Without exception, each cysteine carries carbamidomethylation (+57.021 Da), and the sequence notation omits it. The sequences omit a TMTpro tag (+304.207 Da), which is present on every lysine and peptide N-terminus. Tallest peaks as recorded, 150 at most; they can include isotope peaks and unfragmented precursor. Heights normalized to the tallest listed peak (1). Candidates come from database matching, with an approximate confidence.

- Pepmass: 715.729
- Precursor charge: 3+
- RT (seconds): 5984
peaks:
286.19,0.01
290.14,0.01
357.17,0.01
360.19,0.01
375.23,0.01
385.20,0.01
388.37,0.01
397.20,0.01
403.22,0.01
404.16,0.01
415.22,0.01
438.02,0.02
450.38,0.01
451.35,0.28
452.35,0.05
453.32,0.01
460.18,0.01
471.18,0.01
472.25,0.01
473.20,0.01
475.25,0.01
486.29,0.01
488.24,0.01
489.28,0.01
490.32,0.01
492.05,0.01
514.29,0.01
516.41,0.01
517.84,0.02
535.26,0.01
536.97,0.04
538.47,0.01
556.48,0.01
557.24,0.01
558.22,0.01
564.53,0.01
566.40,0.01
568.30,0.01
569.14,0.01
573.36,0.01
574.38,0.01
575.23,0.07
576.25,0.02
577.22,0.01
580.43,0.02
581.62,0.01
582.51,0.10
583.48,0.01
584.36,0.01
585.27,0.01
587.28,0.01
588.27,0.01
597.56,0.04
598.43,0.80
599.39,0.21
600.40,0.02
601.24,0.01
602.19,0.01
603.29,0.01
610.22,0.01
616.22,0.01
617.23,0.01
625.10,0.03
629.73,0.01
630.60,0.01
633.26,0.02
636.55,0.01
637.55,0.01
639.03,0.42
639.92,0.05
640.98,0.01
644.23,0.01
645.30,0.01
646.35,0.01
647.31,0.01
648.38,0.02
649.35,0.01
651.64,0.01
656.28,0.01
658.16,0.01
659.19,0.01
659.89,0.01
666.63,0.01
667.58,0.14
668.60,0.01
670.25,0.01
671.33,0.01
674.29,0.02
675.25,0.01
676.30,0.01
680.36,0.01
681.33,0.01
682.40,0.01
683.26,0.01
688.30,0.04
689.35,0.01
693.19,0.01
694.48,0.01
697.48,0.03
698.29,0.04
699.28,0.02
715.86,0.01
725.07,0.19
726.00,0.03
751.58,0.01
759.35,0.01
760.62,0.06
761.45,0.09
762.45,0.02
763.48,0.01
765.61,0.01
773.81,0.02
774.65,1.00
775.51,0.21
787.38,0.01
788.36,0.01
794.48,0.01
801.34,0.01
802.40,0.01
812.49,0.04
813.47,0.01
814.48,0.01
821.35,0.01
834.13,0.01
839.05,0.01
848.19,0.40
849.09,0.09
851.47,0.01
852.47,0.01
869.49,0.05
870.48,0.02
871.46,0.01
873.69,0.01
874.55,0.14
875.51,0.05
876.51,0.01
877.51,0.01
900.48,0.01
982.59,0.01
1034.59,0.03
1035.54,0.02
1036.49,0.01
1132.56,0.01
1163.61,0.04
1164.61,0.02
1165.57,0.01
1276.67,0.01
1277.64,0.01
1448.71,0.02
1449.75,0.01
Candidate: DDIIICEIGDVFK, probability 99%
Modified residues: only the fixed ones
Theoretical neutral mass: 2144.1684 Da
Matched intensity: 74%
Bonds covered: 10 of 12
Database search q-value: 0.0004
Protein: Sorting and assembly machinery component 50 homolog (SAMM50, Q9Y512)
Fragment matches:
- b11++, 774.65
- y2+, 598.43
- b8++, 639.03
- b12++, 848.19
- y1+, 451.35
- y2+ isotope, 599.39
- b10++, 725.07
- b5+, 874.55
- b9++, 667.58
- b7++, 582.51
- b4+, 761.45
- y1+ isotope, 452.35
- y5+, 869.49
- b5+ isotope, 875.51
- b7+, 1163.61
- y4+, 812.49
- b6+, 1034.59
- y3+, 697.48
- b3+, 648.38
- b4+ isotope, 762.45
- b7+ isotope, 1164.61
- y5+ isotope, 870.48
- b6+ isotope, 1035.54
- y4+ isotope, 813.47
- b3+ isotope, 649.35

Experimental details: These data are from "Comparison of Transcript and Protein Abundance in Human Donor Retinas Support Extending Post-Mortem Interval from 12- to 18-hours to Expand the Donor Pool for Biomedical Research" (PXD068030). Derived from Homo sapiens. Conditions of this sample: material: retina (macular punch inferior to fovea); mixed in multiplex: post-mortem interval 12 h and 18 h, 7 donors; fraction: high pH fraction 26% acetonitrile. Peptides were generated by digestion with trypsin. The peptide ions were fragmented by CID; the mass spectrometer was Orbitrap Eclipse. Low-resolution MS/MS; allow 0.5 m/z on fragment masses.